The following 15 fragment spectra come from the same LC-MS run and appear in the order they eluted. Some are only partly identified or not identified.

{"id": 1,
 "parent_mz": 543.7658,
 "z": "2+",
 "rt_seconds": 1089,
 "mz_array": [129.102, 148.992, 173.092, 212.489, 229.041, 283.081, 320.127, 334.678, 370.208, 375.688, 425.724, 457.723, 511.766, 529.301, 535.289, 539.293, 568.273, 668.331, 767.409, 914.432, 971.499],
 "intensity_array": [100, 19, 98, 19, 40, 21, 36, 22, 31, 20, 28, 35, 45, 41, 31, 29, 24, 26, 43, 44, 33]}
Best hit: KATTHEVM[+15.9949]GP - high
Explained peaks: y2 (173.092) | y3 (320.127) | b6++ (334.678) | b7-NH3++ (375.688) | b8++ (457.723) | precursor-CH4SO++ (511.766) | b5 (539.293) | b6 (668.331) | b7 (767.409) | b8 (914.432)

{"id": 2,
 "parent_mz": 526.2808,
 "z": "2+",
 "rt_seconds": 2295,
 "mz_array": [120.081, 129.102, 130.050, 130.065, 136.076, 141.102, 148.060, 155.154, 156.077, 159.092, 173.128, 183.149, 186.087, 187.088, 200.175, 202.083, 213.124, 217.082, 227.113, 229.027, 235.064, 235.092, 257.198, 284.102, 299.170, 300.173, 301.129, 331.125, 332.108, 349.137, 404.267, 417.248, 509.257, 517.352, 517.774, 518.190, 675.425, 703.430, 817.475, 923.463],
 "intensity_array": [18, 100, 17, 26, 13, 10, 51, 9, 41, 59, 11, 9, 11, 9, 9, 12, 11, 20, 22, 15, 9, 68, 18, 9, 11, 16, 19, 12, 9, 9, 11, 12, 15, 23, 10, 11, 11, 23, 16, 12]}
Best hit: KKFIWNSE - very high
Explained peaks: imm(F) (120.081) | y1-H2O (130.050) | y1 (148.060) | imm(W) (159.092) | internal NS (202.083) | y2-H2O (217.082) | y2 (235.092) | b2 (257.198) | internal IW (300.173) | internal WN (301.129) | y3-H2O (331.125) | y3-NH3 (332.108) | y3 (349.137) | b3 (404.267) | b4 (517.352) | precursor-NH3++ (517.774) | y4-NH3 (518.190) | b5 (703.430) | b6 (817.475) | y7 (923.463)

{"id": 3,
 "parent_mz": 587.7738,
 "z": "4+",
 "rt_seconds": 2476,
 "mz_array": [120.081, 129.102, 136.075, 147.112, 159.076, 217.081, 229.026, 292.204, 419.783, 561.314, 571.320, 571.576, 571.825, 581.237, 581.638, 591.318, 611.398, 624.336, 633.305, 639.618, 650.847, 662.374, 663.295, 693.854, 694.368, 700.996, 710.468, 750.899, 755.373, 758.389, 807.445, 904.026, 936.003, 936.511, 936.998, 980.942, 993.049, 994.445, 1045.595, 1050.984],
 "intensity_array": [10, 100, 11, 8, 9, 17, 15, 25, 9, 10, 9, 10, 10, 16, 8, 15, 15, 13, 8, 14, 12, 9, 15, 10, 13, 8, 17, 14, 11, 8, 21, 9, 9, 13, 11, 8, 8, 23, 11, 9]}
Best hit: KC[+57.0215]FSEENHEPLRTQC[+57.0215]ALAAS - low
Explained peaks: imm(F) (120.081) | y2-H2O (159.076) | b9++ (581.237) | b15+++ (639.618) | b16+++ (663.295) | b17+++ (700.996) | b16++ (994.445) | b17++ (1050.984)

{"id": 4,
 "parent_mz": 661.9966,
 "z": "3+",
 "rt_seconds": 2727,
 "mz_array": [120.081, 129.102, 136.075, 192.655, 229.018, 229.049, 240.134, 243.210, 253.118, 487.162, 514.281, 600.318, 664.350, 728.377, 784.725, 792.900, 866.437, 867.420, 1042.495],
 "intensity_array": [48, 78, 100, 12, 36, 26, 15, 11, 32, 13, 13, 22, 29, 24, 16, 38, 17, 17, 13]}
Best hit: KEIVESGRGAATQQEFYA - high
Explained peaks: imm(F) (120.081) | imm(Y) (136.075) | b2-H2O (240.134) | y2 (253.118) | b10++ (514.281) | b12++ (600.318) | b13++ (664.350) | b14++ (728.377) | b15++ (792.900) | b16++ (866.437)

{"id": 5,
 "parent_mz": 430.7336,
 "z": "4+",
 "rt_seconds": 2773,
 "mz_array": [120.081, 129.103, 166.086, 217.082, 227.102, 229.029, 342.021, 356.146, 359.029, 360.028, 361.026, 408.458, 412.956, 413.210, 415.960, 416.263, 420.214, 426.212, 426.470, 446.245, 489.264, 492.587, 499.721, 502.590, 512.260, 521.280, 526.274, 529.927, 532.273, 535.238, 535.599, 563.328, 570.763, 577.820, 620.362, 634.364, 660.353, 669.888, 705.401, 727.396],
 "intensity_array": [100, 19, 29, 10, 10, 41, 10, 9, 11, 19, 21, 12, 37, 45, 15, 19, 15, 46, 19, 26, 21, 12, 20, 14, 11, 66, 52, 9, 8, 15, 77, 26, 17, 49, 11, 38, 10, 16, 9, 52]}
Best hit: KRTNQRGAEILADTF - high
Explained peaks: imm(F) (120.081) | y1 (166.086) | b9++ (521.280) | b10++ (577.820) | b11++ (634.364) | b12++ (669.888) | b13++ (727.396)

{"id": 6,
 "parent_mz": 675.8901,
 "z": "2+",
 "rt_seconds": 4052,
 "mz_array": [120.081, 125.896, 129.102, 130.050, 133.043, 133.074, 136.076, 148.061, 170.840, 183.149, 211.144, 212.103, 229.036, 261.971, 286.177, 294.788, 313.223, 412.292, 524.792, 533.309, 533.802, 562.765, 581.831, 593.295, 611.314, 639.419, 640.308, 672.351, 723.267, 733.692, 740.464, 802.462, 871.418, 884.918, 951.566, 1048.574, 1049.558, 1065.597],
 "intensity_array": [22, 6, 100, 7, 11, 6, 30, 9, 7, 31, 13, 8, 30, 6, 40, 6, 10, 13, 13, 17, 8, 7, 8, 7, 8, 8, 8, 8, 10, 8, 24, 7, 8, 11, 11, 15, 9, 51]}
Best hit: KALVLNTPNNPLG - very high
Explained peaks: y3 (286.177) | b3 (313.223) | b4 (412.292) | b10-NH3++ (524.792) | b10++ (533.309) | b11++ (581.831) | y6 (611.314) | b6 (639.419) | b7 (740.464) | b9 (951.566) | b10-NH3 (1048.574) | b10 (1065.597)

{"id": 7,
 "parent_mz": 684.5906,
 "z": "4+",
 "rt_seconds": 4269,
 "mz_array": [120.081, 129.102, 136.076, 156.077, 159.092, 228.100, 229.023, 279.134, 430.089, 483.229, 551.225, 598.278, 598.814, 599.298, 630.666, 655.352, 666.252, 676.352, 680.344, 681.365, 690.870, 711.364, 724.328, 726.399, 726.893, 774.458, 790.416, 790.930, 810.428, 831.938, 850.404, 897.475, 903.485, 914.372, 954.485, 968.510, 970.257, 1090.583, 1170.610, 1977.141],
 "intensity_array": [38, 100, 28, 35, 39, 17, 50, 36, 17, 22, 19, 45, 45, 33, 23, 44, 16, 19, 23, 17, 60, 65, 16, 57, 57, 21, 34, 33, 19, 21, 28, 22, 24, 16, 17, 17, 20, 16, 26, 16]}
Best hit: KSRFTDDDKTDHLSWEWNLTIK - low
Explained peaks: imm(F) (120.081) | y1-H2O (129.102) | imm(W) (159.092) | precursor-NH3++++ (680.344) | y6 (774.458) | b7 (850.404) | y7 (903.485)

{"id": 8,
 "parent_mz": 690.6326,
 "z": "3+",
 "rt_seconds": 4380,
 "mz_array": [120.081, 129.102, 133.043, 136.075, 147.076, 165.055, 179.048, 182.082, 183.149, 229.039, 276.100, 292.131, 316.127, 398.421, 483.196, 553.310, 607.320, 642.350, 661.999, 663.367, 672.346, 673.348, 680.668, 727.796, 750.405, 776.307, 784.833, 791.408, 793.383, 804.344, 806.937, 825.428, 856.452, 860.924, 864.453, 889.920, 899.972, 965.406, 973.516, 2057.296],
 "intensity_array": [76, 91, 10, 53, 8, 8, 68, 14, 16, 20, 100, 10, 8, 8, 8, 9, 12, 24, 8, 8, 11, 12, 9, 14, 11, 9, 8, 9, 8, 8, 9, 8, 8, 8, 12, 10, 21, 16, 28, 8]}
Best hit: KC[+57.0215]HFDYNPYNDNLIPC[+57.0215] - high
Explained peaks: imm(F) (120.081) | imm(C(cam)) (133.043) | imm(Y) (136.075) | y1 (179.048) | y2 (276.100) | b7++ (483.196) | b11++ (727.796) | b12-NH3++ (776.307) | b7 (965.406)

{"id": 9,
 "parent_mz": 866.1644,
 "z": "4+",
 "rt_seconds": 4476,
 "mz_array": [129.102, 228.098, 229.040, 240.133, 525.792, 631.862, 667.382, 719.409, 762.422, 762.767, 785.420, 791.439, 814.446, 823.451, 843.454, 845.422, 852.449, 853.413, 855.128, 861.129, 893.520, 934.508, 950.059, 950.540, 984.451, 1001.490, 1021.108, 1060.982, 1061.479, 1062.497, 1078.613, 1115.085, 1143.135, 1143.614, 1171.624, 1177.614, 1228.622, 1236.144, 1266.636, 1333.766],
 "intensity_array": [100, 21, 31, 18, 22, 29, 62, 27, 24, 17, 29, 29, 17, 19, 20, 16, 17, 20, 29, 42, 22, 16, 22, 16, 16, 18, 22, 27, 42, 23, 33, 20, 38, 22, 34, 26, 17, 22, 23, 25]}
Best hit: KMVGRVGDSPC[+57.0215]LGAGGYADNDIGAVSTTGHGESIL - low
Explained peaks: b8 (843.454) | b17++ (853.413) | y10 (1001.490) | b21++ (1060.982) | b21++ iso1 (1061.479) | y13 (1228.622)

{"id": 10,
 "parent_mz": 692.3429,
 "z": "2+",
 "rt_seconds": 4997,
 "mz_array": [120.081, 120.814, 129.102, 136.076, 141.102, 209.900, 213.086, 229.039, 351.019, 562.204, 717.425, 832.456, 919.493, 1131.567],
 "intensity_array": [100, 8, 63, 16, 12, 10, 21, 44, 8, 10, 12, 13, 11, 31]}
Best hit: KLQSLFDSPDFS - high
Explained peaks: imm(F) (120.081) | internal PD (213.086) | b6 (717.425) | b7 (832.456) | b8 (919.493) | b10 (1131.567)

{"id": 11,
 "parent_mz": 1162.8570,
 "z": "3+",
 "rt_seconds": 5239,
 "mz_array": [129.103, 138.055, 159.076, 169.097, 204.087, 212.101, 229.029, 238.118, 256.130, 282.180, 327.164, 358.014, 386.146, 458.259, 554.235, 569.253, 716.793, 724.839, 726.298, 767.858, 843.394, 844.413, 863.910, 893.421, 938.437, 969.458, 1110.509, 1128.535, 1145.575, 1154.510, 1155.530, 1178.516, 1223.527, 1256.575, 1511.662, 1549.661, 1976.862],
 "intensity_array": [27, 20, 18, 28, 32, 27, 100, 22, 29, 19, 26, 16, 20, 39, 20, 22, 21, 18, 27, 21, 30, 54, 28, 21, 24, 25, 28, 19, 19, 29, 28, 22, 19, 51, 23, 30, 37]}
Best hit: KGDEDTKDDSEETVPNPFSQLTDQELEEYK - low
Explained peaks: y1-H2O (129.103) | b2-NH3 (169.097) | y9-NH3++ (569.253) | b13-H2O++ (716.793) | y14++ (863.910) | y7 (938.437) | y16++ (969.458) | y9 (1154.510) | b14 (1549.661)

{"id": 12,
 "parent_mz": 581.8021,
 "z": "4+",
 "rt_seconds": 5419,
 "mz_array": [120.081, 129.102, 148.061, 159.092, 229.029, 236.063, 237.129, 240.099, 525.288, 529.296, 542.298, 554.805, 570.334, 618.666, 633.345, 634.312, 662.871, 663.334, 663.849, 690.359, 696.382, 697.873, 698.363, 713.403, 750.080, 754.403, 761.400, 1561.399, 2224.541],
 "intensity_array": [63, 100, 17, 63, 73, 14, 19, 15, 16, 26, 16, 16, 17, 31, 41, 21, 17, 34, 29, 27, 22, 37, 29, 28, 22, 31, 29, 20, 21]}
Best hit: KKFMLFREANELQQWINE - high
Explained peaks: imm(F) (120.081) | b2++ (129.102) | y1 (148.061) | imm(W) (159.092) | b10++ (633.345) | b11++ (697.873) | b12++ (754.403)

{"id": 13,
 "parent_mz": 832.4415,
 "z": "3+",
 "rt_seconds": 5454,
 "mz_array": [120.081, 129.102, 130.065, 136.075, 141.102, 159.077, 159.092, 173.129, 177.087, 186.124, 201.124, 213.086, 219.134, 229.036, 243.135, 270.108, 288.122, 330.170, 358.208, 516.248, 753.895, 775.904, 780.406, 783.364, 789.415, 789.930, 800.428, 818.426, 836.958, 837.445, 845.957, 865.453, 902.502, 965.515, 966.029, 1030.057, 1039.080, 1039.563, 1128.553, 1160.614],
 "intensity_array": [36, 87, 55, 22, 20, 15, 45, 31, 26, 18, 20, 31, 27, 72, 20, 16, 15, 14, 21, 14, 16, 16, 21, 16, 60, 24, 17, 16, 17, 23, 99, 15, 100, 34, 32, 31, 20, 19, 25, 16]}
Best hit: KTQPVVLGTASADHTALLWSIETG - high
Explained peaks: y2-H2O (159.077) | imm(W) (159.092) | internal SI-CO (173.129) | y2 (177.087) | internal SI (201.124) | internal IE (243.135) | y3-H2O (288.122) | b3 (358.208) | b15++ (753.895) | b16-H2O++ (780.406) | b16++ (789.415) | b17-H2O++ (836.958) | b17-NH3++ (837.445) | b17++ (845.957) | b18++ (902.502) | b20-H2O++ (1030.057)

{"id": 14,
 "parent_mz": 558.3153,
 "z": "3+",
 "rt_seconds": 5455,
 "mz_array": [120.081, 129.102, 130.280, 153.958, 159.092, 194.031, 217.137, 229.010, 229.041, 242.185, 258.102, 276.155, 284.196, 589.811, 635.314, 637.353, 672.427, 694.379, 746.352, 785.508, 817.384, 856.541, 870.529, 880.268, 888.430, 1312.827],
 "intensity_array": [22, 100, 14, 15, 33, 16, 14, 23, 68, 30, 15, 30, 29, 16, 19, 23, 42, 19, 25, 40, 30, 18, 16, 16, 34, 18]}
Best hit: KESLC[+57.0215]QAALGLILKE - high
Explained peaks: y2 (276.155) | internal LGL (284.196) | y6 (672.427) | b6 (746.352) | y7 (785.508) | b7 (817.384) | y8 (856.541) | b8 (888.430)

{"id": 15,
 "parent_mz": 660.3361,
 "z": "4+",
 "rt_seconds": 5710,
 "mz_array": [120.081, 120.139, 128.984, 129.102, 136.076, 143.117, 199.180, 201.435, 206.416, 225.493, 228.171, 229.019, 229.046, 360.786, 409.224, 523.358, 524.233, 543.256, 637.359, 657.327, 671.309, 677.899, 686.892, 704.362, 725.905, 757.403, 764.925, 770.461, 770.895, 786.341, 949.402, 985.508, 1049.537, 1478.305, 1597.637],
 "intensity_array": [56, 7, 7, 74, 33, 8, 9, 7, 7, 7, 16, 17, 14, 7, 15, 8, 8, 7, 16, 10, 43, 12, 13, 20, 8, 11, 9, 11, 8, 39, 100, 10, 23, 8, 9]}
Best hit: KVPYSELGGKTLVM[+15.9949]AVYDFDRFS - high
Explained peaks: imm(F) (120.081) | imm(Y) (136.076) | b2 (228.171) | y3 (409.224) | b12++ (637.359) | y5 (671.309) | b13++ (686.892) | b6 (704.362) | y6 (786.341) | y7 (949.402) | b19-NH3++ (1049.537)

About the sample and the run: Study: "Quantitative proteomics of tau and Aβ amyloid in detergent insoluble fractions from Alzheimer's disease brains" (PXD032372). Sample organism: Homo sapiens. Digested with Lys-N. Spectra were acquired by HCD fragmentation; the instrument was Orbitrap Eclipse.